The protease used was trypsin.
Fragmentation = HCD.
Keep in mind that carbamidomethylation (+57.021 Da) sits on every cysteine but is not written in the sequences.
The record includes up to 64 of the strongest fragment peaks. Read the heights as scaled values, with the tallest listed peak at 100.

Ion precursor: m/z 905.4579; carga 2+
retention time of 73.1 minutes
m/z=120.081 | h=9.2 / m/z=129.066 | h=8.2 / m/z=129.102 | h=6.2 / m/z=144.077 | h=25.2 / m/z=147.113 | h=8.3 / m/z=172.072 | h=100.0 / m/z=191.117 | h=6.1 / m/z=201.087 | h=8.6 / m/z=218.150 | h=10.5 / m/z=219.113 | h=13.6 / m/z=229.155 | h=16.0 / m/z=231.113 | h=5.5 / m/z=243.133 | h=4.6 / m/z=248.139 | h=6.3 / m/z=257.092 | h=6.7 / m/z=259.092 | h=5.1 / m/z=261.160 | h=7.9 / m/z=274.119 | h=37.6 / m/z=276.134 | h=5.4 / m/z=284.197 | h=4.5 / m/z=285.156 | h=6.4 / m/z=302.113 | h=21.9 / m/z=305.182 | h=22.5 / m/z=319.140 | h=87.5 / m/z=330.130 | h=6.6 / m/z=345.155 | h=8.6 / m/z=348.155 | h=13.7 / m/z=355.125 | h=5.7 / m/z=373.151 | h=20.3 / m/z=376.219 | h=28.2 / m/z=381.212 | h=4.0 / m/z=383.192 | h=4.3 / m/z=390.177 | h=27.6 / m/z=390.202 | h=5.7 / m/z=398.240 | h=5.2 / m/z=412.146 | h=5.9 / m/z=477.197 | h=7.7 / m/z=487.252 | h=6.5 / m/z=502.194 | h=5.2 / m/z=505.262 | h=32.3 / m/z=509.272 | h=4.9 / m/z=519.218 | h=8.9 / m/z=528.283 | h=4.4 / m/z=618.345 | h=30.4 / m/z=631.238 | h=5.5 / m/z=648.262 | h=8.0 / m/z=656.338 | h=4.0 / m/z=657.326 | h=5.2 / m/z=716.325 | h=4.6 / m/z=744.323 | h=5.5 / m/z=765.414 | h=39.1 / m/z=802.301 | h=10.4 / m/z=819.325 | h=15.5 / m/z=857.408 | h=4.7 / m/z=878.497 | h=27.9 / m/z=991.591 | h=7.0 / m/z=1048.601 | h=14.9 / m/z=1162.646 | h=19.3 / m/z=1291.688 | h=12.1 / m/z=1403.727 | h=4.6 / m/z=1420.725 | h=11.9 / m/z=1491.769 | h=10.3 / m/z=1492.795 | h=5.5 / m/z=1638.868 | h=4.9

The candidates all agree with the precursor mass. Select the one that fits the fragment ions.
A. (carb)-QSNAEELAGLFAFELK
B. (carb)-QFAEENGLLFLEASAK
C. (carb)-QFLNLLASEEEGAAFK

Chosen: B ((carb)-QFAEENGLLFLEASAK). A count of matched b and y ions gives 4 for A, 20 for B and 5 for C.

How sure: 99%
Fragment ions: [(120.081, "F immonium"), (129.102, "y1-H2O"), (144.077, "a1"), (147.113, "y1"), (172.072, "b1"), (191.117, "internal FA-CO"), (201.087, "internal AE"), (218.150, "y2"), (219.113, "internal FA"), (243.133, "internal LE"), (259.092, "internal EE"), (261.160, "internal LF"), (284.197, "internal GLL"), (285.156, "internal NGL"), (302.113, "b2-NH3"), (305.182, "y3"), (319.140, "b2"), (330.130, "internal AEE"), (348.155, "internal FAE"), (373.151, "b3-NH3"), (376.219, "y4"), (390.177, "b3"), (390.202, "internal FLE"), (398.240, "internal NGLL"), (477.197, "internal FAEE"), (487.252, "y5-H2O"), (502.194, "b4-NH3"), (505.262, "y5"), (519.218, "b4"), (618.345, "y6"), (631.238, "b5-NH3"), (648.262, "b5"), (765.414, "y7"), (802.301, "b7-NH3"), (819.325, "b7"), (878.497, "y8"), (991.591, "y9"), (1048.601, "y10"), (1162.646, "y11"), (1291.688, "y12"), (1420.725, "y13"), (1491.769, "y14")]